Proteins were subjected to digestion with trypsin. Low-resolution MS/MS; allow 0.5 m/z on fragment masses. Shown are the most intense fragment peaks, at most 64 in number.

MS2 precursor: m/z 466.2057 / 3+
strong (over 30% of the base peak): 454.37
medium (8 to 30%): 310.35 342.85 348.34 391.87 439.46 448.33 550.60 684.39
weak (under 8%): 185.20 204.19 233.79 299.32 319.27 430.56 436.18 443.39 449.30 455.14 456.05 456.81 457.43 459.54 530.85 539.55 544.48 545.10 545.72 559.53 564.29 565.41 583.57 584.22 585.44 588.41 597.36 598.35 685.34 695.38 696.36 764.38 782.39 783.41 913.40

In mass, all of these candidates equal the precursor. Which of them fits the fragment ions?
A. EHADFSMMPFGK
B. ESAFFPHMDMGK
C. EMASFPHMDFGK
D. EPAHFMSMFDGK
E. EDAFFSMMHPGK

Candidate D: EPAHFMSMFDGK. Ion types: b and y; matched: 4 for A, 2 for B, 4 for C, 10 for D and 2 for E.

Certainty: 0.99
Assigned peaks: 204.19 (y2) | 299.32 (y5²⁺) | 342.85 (y6²⁺) | 348.34 (b6-H2O²⁺) | 391.87 (b7-H2O²⁺) | 448.33 (y4-H2O) | 449.30 (y4-H2O iso1) | 457.43 (b8-H2O²⁺) | 550.60 (y9²⁺) | 564.29 (b5-H2O) | 565.41 (b5-H2O iso1) | 684.39 (y6) | 685.34 (y6 iso1) | 695.38 (b6-H2O) | 696.36 (b6-H2O iso1) | 782.39 (b7-H2O) | 783.41 (b7-H2O iso1)